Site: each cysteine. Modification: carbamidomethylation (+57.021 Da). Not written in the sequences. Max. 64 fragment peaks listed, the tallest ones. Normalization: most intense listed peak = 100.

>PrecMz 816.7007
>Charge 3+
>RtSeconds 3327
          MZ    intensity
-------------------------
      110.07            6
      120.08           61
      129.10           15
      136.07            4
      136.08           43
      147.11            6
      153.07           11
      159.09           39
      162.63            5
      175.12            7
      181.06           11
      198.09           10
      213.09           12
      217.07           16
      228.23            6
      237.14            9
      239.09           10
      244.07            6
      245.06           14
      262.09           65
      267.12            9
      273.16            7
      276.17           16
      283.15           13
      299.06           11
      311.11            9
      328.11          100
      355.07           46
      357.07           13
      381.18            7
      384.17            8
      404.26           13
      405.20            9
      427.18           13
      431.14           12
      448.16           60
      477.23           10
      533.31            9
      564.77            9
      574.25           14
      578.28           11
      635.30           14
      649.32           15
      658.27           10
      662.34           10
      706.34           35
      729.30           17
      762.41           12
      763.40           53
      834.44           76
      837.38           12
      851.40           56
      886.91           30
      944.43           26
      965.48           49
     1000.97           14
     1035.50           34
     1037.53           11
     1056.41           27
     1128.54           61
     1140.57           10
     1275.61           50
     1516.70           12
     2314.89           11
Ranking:
#1 M(ox)NWIDAPDDVFYMATEETRK	confident
Formula: C107H158N26O36S2
Mass error: +1.2 ppm
Bonds covered: 14 of 19
Protein match: Metastasis-associated protein MTA1 (MTA1, Q13330)
Position in protein: 648-667
Neutral mass: 2447.080 Da
Peak identities: 120.08 (immonium F) | 129.10 (y1-18) | 136.08 (immonium Y) | 147.11 (y1) | 159.09 (immonium W) | 198.09 (b2-64) | 213.09 (internal PD) | 244.07 (b2-18) | 245.06 (b2-17) | 262.09 (b2) | 328.11 (internal PDD) | 384.17 (b3-64) | 404.26 (y3) | 427.18 (internal PDDV) | 431.14 (b3-17) | 448.16 (b3) | 533.31 (y4) | 564.77 (y9^2) | 574.25 (internal PDDVF) | 658.27 (b5-18) | 662.34 (y5) | 729.30 (b6-18) | 763.40 (y6) | 834.44 (y7) | 851.40 (y14^2) | 886.91 (y15^2) | 944.43 (y16^2) | 965.48 (y8) | 1000.97 (y17^2) | 1056.41 (b9-18) | 1128.54 (y9) | 1275.61 (y10)

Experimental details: The biological source of the sample is Homo sapiens. Digestion was done with trypsin. Peptides were fragmented with HCD.